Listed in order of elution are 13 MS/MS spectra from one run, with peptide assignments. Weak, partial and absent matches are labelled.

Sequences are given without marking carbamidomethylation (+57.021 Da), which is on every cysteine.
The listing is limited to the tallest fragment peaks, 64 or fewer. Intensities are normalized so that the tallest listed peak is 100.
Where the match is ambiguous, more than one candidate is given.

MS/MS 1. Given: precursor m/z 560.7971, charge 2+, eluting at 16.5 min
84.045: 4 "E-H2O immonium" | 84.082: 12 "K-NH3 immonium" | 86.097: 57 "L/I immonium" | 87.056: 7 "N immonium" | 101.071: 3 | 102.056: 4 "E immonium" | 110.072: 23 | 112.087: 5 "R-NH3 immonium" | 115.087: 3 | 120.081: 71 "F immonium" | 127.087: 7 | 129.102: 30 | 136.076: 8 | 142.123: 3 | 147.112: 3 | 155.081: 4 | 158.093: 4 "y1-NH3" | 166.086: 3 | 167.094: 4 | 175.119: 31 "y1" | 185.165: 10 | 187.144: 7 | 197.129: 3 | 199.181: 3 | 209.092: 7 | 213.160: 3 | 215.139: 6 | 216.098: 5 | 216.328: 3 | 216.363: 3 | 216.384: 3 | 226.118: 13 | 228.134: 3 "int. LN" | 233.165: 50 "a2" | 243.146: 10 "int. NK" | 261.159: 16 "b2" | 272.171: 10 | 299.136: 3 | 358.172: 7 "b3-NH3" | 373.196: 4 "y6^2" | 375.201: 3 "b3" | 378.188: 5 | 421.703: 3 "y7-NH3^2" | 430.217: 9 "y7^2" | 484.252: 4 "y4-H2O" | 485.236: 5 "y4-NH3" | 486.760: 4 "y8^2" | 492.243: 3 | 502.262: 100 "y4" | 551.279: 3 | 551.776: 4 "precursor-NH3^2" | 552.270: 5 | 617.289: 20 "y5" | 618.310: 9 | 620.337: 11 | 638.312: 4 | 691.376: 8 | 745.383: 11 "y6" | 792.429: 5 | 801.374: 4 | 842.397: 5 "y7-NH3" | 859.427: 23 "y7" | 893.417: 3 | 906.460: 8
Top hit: FLNKDPTER at M+1, secure

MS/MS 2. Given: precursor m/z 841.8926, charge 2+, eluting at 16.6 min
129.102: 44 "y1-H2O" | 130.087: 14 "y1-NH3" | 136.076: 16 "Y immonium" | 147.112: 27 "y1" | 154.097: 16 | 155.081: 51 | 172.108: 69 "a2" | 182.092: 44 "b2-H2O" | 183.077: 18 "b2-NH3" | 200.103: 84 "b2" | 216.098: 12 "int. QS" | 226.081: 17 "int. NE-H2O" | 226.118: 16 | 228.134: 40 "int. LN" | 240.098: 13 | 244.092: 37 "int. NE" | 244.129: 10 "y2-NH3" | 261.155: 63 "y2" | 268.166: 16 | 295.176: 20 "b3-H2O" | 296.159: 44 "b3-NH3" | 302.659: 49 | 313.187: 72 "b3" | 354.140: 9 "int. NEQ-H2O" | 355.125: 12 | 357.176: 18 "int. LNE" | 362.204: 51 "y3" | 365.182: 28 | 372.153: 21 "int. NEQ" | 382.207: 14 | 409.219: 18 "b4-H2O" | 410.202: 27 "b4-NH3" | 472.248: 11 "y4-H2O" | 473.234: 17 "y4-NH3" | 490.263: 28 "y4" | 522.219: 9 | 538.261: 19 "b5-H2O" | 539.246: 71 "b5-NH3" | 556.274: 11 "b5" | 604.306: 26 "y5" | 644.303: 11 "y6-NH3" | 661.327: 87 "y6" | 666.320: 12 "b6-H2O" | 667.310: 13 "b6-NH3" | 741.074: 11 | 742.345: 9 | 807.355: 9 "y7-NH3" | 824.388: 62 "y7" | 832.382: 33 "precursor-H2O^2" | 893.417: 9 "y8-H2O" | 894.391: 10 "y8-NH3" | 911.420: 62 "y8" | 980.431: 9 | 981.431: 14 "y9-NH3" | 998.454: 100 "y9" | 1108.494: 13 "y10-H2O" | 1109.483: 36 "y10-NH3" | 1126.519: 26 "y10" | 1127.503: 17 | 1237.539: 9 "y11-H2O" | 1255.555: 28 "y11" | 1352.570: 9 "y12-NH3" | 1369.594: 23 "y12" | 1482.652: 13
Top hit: QALNEQSSYGNQTNK at M+1, secure

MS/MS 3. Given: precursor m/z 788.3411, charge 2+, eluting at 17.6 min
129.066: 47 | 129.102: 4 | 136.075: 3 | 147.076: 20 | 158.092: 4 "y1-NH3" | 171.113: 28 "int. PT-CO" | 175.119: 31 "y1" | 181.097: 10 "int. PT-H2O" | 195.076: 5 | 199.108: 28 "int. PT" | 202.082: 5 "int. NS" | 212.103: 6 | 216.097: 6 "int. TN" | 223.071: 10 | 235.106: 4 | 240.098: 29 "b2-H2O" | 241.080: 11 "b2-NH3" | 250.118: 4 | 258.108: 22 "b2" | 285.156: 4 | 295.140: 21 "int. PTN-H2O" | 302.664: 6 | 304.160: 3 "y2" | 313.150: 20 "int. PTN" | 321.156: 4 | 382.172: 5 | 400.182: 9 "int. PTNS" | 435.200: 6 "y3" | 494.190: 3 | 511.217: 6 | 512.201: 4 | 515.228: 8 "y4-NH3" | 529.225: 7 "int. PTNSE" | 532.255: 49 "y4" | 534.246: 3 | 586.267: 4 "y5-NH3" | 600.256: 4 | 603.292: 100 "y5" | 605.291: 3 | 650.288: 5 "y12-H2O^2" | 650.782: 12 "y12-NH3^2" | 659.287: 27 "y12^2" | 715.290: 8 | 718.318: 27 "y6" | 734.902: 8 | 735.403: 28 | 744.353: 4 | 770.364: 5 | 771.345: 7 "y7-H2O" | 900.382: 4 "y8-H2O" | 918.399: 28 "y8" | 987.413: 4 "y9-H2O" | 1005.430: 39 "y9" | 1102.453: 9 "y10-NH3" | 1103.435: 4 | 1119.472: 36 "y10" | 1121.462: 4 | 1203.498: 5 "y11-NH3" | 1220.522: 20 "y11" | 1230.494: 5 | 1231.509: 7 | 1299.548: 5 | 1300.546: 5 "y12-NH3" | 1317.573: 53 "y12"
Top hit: EQPTNSEADAPMER at M+1, secure

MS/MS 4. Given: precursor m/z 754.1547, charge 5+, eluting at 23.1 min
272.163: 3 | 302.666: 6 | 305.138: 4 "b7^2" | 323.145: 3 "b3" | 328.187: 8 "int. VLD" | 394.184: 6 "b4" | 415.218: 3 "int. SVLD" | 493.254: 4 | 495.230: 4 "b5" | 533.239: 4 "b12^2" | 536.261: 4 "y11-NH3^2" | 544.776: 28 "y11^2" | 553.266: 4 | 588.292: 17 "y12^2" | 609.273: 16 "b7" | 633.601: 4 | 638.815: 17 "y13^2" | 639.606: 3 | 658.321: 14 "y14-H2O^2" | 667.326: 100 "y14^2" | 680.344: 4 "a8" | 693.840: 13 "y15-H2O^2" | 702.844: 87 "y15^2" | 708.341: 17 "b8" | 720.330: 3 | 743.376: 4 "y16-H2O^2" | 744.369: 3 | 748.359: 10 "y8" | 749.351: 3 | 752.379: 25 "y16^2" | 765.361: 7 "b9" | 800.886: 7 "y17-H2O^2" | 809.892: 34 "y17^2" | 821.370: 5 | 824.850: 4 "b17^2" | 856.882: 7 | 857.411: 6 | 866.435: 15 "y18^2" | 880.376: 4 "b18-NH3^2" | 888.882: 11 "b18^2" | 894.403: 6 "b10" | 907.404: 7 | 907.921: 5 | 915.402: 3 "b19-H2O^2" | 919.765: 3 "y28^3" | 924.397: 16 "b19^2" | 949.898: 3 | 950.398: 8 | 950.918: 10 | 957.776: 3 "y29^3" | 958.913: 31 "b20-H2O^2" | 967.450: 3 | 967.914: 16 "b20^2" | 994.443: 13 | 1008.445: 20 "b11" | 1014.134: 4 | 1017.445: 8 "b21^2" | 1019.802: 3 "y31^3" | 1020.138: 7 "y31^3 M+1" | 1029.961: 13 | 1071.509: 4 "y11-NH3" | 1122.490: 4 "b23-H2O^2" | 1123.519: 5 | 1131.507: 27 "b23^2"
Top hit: HNAATGGVGENGTESHEQASVLDVAGTSPSRPSSGSASR at M+2, secure

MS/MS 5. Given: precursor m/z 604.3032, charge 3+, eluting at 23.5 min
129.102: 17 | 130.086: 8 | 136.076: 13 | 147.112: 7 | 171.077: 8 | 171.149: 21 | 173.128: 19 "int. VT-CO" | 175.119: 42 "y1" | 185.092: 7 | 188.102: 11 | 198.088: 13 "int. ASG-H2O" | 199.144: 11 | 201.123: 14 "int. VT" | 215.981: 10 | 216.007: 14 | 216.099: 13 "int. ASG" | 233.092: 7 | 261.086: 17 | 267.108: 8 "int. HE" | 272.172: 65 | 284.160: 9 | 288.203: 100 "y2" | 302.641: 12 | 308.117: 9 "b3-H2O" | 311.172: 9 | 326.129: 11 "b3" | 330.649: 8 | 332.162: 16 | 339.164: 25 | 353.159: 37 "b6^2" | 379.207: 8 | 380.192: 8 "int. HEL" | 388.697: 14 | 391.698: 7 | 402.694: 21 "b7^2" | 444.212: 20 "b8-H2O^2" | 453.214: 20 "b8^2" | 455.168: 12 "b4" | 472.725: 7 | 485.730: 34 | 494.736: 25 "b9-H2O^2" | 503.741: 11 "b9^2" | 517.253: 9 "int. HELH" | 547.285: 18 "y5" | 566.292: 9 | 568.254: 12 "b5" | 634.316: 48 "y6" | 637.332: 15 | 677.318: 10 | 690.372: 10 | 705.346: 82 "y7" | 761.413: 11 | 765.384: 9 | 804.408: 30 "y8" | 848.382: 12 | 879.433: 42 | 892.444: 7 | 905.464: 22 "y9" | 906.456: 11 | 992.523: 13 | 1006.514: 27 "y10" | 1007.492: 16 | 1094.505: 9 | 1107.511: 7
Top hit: GMHELHVTTVASGSDLR at M+1, secure

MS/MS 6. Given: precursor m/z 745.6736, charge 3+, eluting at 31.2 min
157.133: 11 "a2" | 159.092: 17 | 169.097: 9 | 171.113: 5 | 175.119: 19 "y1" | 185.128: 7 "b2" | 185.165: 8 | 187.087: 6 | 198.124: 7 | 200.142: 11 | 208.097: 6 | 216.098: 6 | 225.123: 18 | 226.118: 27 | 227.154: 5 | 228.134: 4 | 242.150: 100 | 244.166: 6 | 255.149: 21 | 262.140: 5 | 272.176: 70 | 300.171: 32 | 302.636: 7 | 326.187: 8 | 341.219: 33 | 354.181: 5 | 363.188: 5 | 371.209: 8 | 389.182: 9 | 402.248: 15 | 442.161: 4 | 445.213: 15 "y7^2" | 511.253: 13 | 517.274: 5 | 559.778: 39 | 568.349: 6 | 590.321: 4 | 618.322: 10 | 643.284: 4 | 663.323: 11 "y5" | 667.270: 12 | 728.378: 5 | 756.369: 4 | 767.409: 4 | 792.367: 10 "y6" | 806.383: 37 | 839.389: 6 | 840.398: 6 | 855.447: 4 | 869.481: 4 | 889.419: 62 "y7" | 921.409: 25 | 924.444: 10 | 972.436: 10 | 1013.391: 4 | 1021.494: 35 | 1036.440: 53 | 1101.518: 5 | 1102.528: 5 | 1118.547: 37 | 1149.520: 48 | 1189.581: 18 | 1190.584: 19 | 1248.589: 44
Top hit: IAPQYYDMTNFPECEAKR at M+2, favoured

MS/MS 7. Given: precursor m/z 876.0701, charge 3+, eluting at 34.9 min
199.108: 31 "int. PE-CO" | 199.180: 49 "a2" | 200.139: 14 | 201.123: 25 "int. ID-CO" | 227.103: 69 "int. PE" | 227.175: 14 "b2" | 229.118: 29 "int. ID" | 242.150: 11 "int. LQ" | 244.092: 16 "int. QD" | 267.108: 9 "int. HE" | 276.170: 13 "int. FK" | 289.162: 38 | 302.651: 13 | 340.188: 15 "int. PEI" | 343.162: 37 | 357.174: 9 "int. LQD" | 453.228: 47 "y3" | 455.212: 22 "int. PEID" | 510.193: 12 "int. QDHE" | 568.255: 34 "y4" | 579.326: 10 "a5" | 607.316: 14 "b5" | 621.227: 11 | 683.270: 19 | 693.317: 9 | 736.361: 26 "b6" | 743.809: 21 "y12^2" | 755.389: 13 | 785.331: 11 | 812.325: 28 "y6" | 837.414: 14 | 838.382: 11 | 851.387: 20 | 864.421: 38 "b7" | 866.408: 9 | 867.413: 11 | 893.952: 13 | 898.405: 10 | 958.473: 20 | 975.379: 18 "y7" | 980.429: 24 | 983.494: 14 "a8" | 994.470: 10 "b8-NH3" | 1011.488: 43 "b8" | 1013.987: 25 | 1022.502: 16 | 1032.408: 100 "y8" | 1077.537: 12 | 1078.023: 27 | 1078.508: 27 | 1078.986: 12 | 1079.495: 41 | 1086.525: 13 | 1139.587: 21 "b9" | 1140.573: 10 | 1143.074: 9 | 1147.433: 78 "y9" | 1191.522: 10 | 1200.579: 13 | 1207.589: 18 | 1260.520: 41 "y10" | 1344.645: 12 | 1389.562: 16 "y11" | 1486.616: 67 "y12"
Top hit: LLQDHEQFKPEIDGYEDDFMR at M+1, secure

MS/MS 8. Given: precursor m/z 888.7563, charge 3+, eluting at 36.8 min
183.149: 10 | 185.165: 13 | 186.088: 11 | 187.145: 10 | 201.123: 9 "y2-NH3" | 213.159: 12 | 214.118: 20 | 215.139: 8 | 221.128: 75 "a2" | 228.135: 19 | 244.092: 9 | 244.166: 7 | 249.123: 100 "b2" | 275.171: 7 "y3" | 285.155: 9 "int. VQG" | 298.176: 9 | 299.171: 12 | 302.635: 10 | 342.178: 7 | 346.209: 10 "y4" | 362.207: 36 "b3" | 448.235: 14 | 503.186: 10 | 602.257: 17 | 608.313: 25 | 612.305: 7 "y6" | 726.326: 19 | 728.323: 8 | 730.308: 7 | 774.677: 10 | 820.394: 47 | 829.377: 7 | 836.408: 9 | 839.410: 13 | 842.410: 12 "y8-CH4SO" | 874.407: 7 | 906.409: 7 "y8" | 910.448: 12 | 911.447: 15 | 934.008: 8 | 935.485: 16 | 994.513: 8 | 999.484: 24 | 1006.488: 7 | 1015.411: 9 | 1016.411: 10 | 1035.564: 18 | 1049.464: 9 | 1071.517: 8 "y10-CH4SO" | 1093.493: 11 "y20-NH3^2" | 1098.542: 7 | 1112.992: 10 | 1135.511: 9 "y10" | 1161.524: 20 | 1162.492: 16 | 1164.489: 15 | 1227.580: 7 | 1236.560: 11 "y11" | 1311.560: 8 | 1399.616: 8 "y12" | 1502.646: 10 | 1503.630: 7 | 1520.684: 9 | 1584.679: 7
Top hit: TFIVQGYGNVGQYTTQFM[+15.9949]HEAGAK at M+1, probable

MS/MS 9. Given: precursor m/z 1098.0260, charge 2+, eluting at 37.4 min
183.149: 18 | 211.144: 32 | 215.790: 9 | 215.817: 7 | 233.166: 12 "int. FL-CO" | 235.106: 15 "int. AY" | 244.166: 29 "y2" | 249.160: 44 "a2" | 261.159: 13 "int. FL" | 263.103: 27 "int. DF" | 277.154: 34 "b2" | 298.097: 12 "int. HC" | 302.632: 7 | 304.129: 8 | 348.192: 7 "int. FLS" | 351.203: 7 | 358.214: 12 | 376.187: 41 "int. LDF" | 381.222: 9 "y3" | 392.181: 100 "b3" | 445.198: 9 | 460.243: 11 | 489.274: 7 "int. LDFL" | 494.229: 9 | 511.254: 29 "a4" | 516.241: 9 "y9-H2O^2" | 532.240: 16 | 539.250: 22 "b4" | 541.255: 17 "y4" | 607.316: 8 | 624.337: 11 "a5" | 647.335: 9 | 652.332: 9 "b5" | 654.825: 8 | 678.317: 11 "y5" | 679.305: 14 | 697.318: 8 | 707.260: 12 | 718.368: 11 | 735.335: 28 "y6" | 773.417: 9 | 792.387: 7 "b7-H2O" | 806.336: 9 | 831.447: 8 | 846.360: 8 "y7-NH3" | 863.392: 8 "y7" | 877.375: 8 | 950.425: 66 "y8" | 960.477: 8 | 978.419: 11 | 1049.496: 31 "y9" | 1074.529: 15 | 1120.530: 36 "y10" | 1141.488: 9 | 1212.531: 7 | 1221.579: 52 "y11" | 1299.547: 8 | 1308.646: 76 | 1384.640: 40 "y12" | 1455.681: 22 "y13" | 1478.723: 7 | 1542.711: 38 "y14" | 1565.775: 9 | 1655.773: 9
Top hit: YLDFLSAYTAVSQGHCHPK at M+1, secure

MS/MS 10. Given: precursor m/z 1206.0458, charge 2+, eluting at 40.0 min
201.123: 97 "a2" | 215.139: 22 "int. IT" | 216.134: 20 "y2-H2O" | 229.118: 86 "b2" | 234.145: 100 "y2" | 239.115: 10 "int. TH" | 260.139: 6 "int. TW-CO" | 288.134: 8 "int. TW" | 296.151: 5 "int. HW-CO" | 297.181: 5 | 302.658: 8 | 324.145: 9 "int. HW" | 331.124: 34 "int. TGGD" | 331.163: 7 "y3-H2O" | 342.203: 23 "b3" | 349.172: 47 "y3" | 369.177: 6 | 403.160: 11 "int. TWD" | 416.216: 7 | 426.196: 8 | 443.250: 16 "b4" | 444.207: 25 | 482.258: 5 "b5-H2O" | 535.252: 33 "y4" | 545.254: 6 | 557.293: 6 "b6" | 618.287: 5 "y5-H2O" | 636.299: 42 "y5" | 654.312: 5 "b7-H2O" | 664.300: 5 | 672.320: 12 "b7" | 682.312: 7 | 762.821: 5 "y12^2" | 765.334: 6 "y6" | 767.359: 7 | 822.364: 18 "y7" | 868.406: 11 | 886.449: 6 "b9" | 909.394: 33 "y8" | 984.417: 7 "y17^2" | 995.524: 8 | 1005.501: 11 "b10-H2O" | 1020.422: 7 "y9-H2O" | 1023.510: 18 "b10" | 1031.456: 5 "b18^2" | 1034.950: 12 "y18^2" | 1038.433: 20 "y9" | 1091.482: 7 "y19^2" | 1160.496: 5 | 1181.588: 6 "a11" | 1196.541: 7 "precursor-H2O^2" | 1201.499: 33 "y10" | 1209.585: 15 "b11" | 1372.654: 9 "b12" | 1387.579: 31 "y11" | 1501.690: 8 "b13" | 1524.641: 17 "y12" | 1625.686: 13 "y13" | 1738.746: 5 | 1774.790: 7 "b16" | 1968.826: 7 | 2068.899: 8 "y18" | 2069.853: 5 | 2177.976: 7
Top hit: DIITGGDITHWYESGETWDSK at M+1, secure

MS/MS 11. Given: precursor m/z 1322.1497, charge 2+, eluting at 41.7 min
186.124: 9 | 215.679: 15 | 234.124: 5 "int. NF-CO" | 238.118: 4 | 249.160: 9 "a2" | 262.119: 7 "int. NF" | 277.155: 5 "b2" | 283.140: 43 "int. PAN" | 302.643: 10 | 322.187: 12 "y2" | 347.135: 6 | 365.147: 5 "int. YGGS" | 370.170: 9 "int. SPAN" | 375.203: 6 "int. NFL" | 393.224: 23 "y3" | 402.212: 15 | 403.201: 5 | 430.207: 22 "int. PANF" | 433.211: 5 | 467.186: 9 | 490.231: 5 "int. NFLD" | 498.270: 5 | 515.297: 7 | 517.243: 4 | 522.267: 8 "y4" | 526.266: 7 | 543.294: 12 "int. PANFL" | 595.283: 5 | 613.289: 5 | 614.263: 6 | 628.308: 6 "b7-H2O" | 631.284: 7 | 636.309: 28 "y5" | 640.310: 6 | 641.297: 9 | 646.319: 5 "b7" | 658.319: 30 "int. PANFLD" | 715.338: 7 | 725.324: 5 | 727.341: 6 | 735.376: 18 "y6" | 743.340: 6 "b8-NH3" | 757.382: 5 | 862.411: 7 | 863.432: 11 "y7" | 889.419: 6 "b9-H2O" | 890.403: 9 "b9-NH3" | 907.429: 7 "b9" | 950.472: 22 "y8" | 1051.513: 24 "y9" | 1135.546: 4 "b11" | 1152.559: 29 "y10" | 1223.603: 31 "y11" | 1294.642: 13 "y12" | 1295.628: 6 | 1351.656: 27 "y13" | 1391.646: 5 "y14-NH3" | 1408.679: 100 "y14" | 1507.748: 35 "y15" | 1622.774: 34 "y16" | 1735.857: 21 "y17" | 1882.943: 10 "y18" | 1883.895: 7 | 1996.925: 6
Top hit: LYGGSPANFLDVGGAATTSQVNEAFR at M+1, secure

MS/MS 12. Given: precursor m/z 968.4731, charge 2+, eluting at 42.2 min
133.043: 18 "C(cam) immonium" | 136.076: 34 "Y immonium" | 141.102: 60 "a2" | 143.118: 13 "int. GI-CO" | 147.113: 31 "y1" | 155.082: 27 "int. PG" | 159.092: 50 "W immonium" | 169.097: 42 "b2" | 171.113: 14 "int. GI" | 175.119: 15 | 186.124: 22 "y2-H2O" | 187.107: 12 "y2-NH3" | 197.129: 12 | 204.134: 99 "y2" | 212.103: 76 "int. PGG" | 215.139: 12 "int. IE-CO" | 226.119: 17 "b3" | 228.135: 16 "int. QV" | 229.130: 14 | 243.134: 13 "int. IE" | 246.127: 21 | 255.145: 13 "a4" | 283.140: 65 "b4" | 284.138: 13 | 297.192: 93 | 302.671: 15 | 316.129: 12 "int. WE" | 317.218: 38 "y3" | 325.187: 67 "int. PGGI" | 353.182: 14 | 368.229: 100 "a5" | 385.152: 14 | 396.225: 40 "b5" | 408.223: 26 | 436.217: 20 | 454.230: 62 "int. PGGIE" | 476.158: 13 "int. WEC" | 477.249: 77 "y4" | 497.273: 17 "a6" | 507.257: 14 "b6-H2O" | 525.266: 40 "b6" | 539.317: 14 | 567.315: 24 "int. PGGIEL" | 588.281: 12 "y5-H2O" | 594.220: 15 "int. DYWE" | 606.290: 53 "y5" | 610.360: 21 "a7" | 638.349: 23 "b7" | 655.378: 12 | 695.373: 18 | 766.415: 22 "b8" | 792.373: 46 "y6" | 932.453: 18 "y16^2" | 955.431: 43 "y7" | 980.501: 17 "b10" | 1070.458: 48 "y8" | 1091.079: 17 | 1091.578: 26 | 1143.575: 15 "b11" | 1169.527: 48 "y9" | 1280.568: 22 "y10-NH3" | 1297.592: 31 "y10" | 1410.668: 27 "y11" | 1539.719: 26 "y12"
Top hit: APGGIELQVDYWECIGK at M+1, secure

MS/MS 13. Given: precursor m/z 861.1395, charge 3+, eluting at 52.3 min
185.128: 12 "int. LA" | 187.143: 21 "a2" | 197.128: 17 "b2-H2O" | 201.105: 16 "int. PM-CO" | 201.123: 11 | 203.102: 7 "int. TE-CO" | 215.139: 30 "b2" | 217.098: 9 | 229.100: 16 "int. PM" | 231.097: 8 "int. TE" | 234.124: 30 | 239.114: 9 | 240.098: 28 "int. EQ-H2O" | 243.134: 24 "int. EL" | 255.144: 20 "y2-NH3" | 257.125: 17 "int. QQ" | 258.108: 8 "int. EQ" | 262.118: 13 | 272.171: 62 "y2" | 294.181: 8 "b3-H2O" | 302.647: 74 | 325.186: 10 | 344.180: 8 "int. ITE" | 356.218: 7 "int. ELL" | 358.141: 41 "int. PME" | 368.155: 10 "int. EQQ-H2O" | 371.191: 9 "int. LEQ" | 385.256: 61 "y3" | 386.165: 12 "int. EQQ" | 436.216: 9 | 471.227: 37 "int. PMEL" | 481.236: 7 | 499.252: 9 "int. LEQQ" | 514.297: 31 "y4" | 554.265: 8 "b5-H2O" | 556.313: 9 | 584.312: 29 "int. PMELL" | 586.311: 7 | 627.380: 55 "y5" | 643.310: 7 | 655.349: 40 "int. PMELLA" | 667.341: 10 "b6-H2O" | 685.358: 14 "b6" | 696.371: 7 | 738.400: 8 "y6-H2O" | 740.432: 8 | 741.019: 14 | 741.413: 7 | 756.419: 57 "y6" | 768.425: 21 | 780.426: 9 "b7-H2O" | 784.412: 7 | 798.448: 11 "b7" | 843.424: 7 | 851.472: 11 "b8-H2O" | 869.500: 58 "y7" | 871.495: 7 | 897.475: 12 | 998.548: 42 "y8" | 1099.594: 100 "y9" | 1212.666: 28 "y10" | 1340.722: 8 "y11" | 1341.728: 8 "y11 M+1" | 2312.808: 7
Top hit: LTPMELLALEQQITELELELPR at M+2, secure

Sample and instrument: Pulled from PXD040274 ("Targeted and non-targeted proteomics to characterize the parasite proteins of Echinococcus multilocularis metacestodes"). Source organism: Echinococcus multilocularis. Digestion protease: trypsin. Fragmentation mode: HCD.